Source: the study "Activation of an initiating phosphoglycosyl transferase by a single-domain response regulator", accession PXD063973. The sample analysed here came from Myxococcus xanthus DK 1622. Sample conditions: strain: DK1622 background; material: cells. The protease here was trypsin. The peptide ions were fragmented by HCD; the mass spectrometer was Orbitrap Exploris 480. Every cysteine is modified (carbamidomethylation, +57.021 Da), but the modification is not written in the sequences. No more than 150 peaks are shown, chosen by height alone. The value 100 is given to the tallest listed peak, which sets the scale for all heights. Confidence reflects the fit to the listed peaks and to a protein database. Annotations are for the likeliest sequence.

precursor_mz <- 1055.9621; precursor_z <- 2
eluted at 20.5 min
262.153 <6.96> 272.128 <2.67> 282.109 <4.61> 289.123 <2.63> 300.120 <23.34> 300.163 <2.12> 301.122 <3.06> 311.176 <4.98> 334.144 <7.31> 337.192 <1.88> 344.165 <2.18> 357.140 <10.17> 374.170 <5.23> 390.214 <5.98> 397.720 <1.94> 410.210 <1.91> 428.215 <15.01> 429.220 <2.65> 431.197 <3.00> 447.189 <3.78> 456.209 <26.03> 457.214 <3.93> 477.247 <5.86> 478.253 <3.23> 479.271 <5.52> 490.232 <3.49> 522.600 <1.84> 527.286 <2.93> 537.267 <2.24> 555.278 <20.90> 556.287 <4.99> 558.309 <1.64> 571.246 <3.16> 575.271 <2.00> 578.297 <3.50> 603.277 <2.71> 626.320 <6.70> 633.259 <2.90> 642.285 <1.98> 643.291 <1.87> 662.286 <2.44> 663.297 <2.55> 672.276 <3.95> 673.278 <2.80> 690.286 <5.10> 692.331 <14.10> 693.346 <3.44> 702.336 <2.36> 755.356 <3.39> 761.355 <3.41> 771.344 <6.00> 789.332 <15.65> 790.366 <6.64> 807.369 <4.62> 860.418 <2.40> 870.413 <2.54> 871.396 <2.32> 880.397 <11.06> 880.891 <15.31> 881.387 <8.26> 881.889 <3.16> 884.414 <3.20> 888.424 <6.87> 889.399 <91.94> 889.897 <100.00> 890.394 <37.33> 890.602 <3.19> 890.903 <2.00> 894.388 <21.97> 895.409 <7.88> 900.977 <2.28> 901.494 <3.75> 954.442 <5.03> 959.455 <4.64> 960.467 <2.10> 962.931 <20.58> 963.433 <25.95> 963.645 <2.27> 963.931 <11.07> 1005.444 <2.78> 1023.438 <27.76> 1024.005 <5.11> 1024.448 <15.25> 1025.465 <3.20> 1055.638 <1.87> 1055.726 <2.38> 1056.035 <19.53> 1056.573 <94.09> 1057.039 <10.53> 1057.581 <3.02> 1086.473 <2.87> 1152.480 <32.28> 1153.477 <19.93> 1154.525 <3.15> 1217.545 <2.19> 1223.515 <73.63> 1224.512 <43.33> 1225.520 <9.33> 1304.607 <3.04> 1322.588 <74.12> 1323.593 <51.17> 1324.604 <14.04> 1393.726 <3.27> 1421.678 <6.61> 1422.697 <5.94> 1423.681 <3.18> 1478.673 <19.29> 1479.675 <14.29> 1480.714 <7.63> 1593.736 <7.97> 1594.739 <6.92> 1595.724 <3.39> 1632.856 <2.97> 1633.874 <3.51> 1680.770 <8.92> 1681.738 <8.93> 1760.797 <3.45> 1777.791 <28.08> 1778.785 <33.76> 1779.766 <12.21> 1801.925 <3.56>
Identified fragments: 262.153 [y2], 272.128 [internal DGV], 282.109 [internal PSD-H2O], 300.120 [internal PSD], 301.122 [internal PSD isotope], 334.144 [b3], 357.140 [internal PSDG], 390.214 [y4], 431.197 [b4], 447.189 [internal FPSD], 456.209 [internal PSDGV], 457.214 [internal PSDGV isotope], 477.247 [y5], 478.253 [y5 isotope], 555.278 [internal PSDGVV], 556.287 [internal PSDGVV isotope], 578.297 [y6], 633.259 [b6], 662.286 [a7], 672.276 [b7-H2O], 673.278 [b7-H2O isotope], 690.286 [b7], 692.331 [y7], 702.336 [y14-H2O^2], 761.355 [a8], 771.344 [b8-H2O], 789.332 [b8], 807.369 [y8], 860.418 [a9], 870.413 [b9-H2O], 880.397 [y18-H2O^2], 880.891 [y18-NH3^2], 881.387 [y18-NH3^2 isotope], 881.889 [y18-NH3^2 2nd isotope], 888.424 [b9], 889.399 [y18^2], 889.897 [y18^2 isotope], 890.394 [y18^2 2nd isotope], 890.903 [y18^2 3rd isotope], 894.388 [y9], 959.455 [b10], 962.931 [y19^2], 963.433 [y19^2 isotope], 963.931 [y19^2 2nd isotope], 1005.444 [y10-H2O], 1023.438 [y10], 1024.448 [y10 isotope], 1152.480 [y11], 1153.477 [y11 isotope], 1217.545 [b12], 1223.515 [y12], 1224.512 [y12 isotope], 1225.520 [y12 2nd isotope], 1322.588 [y13], 1323.593 [y13 isotope], 1324.604 [y13 2nd isotope], 1421.678 [y14], 1478.673 [y15], 1479.675 [y15 isotope], 1593.736 [y16], 1594.739 [y16 isotope], 1680.770 [y17], 1760.797 [y18-NH3], 1777.791 [y18], 1778.785 [y18 isotope]
Candidate: DAFPSDGVVAEESDNTSGASR
Assignment confidence: high, 99%
Not ruled out: n/a
Bonds covered: 17 of 20
Taxon: Myxococcus xanthus
Neutral mass: 2109.910 Da
Order taken from the database: D1-A2, G18-A19, S20-R21